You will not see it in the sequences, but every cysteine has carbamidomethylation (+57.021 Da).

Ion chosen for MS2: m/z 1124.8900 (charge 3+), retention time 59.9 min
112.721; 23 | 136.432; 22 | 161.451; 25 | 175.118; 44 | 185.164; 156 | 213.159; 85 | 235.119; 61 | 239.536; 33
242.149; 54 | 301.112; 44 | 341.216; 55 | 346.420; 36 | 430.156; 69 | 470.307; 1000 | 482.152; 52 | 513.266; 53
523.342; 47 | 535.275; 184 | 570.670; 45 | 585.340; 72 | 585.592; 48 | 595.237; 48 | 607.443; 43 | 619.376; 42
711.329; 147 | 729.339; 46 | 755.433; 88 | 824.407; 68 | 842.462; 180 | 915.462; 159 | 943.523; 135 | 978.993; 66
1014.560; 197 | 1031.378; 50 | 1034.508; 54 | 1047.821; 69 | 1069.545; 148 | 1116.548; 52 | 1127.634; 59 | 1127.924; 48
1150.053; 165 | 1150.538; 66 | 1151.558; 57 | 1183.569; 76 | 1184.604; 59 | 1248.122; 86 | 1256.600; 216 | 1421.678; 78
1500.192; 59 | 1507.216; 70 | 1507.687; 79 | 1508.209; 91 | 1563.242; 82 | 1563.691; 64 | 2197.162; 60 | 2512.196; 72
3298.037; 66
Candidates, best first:
#1 LQGDESIVNCLQPHPSYCFLATSGIDPVVR	favoured, 80%
#2 LQGDESVINCLQPHPSYCFLATSGIDPVVR	outside chance, 10%
These differ by one swap of neighbours.
Labelled peaks (best match): y1 (175.118) | b2 (242.149) | int. QGD (301.112) | int. QGDE (430.156) | y4 (470.307) | y5 (585.340) | y7 (755.433) | b8-H2O (824.407) | y8 (842.462) | y9 (943.523) | y10 (1014.560) | y11 (1127.634)

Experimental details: Origin (species): Homo sapiens. Fragmented using HCD.